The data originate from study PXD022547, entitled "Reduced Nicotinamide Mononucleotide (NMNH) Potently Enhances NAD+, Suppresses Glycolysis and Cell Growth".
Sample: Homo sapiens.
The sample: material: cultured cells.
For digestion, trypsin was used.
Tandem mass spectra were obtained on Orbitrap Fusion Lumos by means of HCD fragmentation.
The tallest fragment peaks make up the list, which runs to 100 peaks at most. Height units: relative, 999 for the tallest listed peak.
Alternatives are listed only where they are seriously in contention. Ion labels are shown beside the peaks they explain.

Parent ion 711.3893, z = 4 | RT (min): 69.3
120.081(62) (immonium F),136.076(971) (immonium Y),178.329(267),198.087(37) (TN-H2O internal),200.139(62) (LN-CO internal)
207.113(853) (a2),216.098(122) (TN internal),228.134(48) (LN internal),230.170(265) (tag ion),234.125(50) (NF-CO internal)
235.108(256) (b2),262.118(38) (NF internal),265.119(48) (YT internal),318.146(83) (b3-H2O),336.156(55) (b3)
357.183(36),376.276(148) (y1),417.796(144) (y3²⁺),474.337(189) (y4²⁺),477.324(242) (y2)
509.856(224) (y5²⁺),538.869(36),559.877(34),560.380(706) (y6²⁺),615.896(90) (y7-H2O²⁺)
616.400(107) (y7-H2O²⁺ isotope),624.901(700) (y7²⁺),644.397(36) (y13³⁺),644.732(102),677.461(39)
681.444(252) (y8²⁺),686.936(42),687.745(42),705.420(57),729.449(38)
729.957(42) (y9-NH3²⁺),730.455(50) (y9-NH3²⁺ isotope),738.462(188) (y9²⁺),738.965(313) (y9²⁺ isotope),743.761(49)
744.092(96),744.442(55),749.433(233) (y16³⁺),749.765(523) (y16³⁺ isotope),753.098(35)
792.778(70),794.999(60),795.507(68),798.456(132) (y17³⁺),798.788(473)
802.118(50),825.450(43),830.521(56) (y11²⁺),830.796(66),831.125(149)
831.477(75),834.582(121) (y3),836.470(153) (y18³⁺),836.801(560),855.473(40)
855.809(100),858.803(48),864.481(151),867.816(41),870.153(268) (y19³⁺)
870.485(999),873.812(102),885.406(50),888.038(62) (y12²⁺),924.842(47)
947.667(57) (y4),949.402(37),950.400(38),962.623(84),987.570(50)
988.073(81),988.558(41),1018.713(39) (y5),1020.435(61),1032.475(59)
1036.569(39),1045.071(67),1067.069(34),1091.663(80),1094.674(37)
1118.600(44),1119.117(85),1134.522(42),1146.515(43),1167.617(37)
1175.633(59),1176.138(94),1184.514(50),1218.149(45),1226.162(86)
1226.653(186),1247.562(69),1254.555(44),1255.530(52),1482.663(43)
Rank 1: AYTNFDAERDALNIETAIK(+229.16)TK(+229.16)
Match probability: 99%
Could also be: none in contention
Molecular formula: C120[13C]8H206N30[15N]2O40
Theoretical neutral mass: 2841.5278 Da
Precursor error: +0.1 ppm
Matched intensity: 58%
Bond coverage: 16 of 20
Observed mass: 2841.528 Da
Order not fixed by the main ion series: A1-Y2, D6-E8, A11-L12